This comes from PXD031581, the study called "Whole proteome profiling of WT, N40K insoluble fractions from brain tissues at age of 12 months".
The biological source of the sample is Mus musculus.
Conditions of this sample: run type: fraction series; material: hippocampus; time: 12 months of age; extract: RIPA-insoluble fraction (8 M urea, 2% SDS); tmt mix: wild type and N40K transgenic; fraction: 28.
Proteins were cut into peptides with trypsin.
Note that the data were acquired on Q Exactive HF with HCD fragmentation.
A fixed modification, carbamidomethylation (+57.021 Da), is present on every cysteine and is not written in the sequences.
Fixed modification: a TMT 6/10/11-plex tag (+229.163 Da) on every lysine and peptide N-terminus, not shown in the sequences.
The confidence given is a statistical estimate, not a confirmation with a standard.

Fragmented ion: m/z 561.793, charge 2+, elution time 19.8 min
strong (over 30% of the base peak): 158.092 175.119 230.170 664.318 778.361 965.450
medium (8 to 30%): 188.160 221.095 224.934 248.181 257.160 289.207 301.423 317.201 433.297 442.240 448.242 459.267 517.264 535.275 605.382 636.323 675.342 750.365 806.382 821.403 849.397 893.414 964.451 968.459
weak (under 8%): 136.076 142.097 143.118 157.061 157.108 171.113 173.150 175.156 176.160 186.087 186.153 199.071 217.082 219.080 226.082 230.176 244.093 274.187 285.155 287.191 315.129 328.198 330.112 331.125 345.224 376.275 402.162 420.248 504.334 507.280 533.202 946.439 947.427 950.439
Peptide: SMSENAVR, 99%
PTMs: only the fixed ones
Molecular formula: C42[13C]4H80N13[15N]O16S
Monoisotopic mass: 1121.5702 Da
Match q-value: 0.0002
Source protein: Mitochondrial fission factor (Mff, Q6PCP5)
Residues: 129-136
Species: Mus musculus
Measured neutral mass: 1121.571 Da
Residues whose order the peaks leave open: none
Peak assignments: y1 (175.119) | b5 (778.361) | intact tag (230.170) | b4 (664.318) | y1-NH3 (158.092) | b6 (849.397) | y4 (459.267) | b3 (535.275) | b2 (448.242) | b1 (317.201) | a6 (821.403) | y2-NH3 (257.160) | y4-NH3 (442.240) | a5 (750.365) | a4 (636.323) | b3-H2O (517.264) | y6 (675.342) | a1 (289.207) | y7 (806.382) | int(SEN) (331.125) | int(SENA) (402.162) | y3 (345.224) | int(AV-CO) (143.118) | y2 (274.187) | int(NAV) (285.155) | a3 (507.280) | int(NA) (186.087) | int(SE) (217.082) | int(EN-H2O) (226.082) | int(SE-H2O) (199.071) | int(MS) (219.080) | int(EN) (244.093) | a2 (420.248) | y1-H2O (157.108) | y3-NH3 (328.198) | int(ENA) (315.129) | int(AV) (171.113)